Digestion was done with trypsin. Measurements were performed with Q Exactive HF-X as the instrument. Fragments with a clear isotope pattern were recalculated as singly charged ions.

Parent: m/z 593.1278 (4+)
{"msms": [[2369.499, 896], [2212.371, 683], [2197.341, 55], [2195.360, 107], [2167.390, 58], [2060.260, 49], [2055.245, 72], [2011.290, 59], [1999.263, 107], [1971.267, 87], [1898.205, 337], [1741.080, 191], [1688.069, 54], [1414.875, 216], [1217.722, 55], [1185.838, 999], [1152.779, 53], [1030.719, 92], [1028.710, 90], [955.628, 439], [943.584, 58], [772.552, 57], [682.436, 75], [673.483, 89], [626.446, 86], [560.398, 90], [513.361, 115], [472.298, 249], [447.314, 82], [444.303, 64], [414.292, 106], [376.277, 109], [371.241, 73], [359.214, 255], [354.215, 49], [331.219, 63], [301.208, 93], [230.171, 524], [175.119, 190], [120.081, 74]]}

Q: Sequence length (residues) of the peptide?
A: Its length is 14 residues.

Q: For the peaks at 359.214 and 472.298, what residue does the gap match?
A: The interval measures 113.084 and matches leucine or isoleucine (L/I), residue mass 113.084.

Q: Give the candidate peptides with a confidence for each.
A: [TMT6plex]-EIPIIK[TMT6plex]FDLNK[TMT6plex]PVR
Confidence: very high
Runners-up: none close

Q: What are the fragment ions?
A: 120.081 imm F, 175.119 y1, 230.171 intact tag, 331.219 a1, 354.215 y3-NH3, 359.214 b1, 371.241 y3, 444.303 a2, 472.298 b2, 682.436 b4, 943.584 PIIK[TMT6plex]FD internal, 955.628 y6, 1152.779 b6, 1217.722 y8, 1414.875 b8, 1688.069 y10, 1898.205 y12, 1971.267 a11, 1999.263 b11, 2011.290 y13, 2369.499 precursor

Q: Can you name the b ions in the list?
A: b1, b2, b4, b6, b8 and b11.

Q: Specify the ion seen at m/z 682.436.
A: The peak at m/z 682.436 is the ion b4, which here means the first 4 residues (EIPI), charge 1+.

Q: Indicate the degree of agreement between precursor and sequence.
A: With a calculated m/z of 593.1276, the error comes to +0.3 ppm.